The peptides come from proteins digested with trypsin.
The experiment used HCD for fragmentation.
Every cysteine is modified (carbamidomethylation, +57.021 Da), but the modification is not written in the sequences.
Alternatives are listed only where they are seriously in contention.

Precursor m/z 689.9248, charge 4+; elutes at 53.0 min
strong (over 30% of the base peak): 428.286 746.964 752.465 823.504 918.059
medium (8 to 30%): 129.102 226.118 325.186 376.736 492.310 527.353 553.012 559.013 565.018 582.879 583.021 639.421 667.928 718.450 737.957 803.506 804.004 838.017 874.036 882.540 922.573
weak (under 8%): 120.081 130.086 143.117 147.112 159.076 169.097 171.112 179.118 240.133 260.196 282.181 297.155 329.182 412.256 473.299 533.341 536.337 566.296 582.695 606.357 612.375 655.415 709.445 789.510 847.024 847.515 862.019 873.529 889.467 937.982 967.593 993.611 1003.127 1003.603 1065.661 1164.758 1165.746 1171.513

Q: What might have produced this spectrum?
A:
1) TKKPRELVLVIGTGISAAVAPQVPALK - 99%

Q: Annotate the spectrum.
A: 129.10 is y1-H2O; 130.09 is y1-NH3; 147.11 is y1; 159.08 is int. GT; 169.10 is int. AP; 171.11 is b3-NH3 2+; 226.12 is int. PQ; 260.20 is y2; 282.18 is int. PAL; 297.16 is int. APQ; 325.19 is int. PQV; 329.18 is int. IGTG; 376.74 is y7 2+; 412.26 is y8 2+; 428.29 is y4; 527.35 is y5; 533.34 is b9 2+; 565.02 is b16 3+; 582.88 is b10 2+; 606.36 is int. PQVPAL; 612.38 is b18 3+; 639.42 is b11 2+; 655.42 is y6; 667.93 is b12 2+; 709.45 is b13-H2O 2+; 718.45 is b13 2+; 737.96 is b14-H2O 2+; 746.96 is b14 2+; 752.47 is y7; 803.51 is b15 2+; 804.00 is b15 2+ 13C; 823.50 is y8; 838.02 is b16-H2O 2+; 847.02 is b16 2+; 873.53 is b17-H2O 2+; 874.04 is b17-NH3 2+; 882.54 is b17 2+; 918.06 is b18 2+; 922.57 is y9; 967.59 is b19 2+; 993.61 is y10; 1164.76 is b10

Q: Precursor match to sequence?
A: The calculated m/z equals 689.9245; accordingly, the error equals +0.5 ppm.

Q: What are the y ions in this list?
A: y1, y2, y4, y5, y6, y7, y8, y9 and y10.

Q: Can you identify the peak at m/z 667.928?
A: The peak at m/z 667.928 belongs to b12 2+, i.e. the first 12 residues (TKKPRELVLVIG), charge 2+.

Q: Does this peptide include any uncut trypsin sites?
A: 2 skipped, after K2 and R5.